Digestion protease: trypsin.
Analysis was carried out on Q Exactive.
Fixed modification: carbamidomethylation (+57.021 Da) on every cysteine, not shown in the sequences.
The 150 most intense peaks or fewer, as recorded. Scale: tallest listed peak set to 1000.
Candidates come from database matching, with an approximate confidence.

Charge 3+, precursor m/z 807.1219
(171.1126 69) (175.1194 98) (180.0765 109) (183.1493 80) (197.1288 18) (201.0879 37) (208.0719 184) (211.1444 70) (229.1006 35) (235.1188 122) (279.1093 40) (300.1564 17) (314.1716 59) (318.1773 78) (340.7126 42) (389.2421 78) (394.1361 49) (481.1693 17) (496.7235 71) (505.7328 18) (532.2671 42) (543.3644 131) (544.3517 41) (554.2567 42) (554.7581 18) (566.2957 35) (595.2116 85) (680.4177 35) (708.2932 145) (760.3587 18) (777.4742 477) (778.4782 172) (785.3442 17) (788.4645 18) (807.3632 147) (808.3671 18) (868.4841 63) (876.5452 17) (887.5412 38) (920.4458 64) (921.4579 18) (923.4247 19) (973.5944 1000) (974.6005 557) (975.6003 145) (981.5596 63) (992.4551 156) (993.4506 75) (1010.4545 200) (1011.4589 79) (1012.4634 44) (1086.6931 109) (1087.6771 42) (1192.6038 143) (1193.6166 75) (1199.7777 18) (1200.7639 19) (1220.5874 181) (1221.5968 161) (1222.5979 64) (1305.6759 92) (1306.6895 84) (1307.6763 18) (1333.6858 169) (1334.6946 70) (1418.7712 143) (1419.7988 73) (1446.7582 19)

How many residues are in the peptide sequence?
It contains 21 residues.

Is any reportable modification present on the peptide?
No, there is none to report.

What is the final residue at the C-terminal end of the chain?
That is arginine (R).

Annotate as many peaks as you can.
175.1194 y1, 183.1493 internal PI-CO, 197.1288 internal PV, 211.1444 internal PI, 229.1006 internal PM, 235.1188 internal PH, 340.7126 y6 2+, 389.2421 y7 2+, 496.7235 b8-H2O 2+, 505.7328 b8 2+, 532.2671 b4, 543.3644 y5, 554.2567 b9 2+, 554.7581 b9 2+ 13C, 680.4177 y6, 760.3587 b6, 777.4742 y7, 778.4782 y7 13C, 876.5452 y8, 923.4247 b7, 973.5944 y9, 974.6005 y9 13C, 975.6003 y9 13C2, 992.4551 b8-H2O, 993.4506 b8-H2O 13C, 1010.4545 b8, 1011.4589 b8 13C, 1012.4634 b8 13C2, 1086.6931 y10, 1192.6038 a10, 1193.6166 a10 13C, 1199.7777 y11, 1220.5874 b10, 1221.5968 b10 13C, 1222.5979 b10 13C2, 1305.6759 a11, 1306.6895 a11 13C, 1333.6858 b11, 1334.6946 b11 13C, 1418.7712 a12, 1446.7582 b12

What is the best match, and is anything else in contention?
FRPMPMYSPILLPVPHALALR
Chance of being right: 99%

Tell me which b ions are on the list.
b4, b6, b7, b8, b9, b10, b11 and b12.

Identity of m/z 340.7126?
The m/z 340.7126 peak is y6 2+, meaning the last 6 residues (HALALR), charge 2+.

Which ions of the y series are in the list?
y1, y5, y6, y7, y8, y9, y10 and y11.